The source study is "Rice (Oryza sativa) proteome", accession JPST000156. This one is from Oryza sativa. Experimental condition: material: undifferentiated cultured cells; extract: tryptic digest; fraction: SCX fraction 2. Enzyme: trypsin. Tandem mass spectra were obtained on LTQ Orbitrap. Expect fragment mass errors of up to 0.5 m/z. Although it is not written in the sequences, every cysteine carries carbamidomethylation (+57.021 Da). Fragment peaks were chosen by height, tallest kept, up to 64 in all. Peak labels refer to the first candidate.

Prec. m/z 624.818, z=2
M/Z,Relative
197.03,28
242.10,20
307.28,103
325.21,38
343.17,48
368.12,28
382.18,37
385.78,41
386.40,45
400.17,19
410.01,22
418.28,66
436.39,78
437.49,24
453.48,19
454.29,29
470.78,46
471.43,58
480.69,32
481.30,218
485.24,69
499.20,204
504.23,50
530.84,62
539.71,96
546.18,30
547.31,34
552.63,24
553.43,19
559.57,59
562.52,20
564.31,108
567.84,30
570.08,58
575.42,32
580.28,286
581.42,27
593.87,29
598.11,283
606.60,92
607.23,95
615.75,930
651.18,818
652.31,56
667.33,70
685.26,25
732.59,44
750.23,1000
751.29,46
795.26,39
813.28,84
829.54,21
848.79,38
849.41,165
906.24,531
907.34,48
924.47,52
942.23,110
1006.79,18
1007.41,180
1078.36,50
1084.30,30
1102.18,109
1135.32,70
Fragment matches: 750.23: y6+, 615.75: parent-H2O++, 651.18: y5+, 906.24: y8+, 580.28: b7-H2O+, 598.11: b7+, 481.30: b6-H2O+, 499.20: b6+, 1007.41: y9+, 849.41: y7+, 942.23: b10+, 1102.18: b11+, 564.31: y4+, 307.28: y2+, 539.71: y10++, 813.28: b9+, 667.33: b8-H2O+, 1135.32: y11+, 652.31: y5+ iso1, 924.47: b10-H2O+, 504.23: y9++, 1078.36: y10+, 343.17: b4+, 907.34: y8+ iso1, 751.29: y6+ iso1, 795.26: b9-H2O+, 325.21: b4-H2O+, 382.18: b5-H2O+, 546.18: y4-H2O+, 1084.30: b11-H2O+, 581.42: b7-H2O+ iso1, 685.26: b8+, 242.10: b3+, 400.17: b5+
Putative IDs: {"IGATGVVSQECK": "near certain, 99%"}
Modified residues: only the fixed ones
Formula: C51H89N15O19S
Monoisotopic mass: 1247.6180 Da
Matched intensity: 83%
Backbone bonds with an ion: 11 of 11
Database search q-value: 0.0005
Order not shown by the fragments: none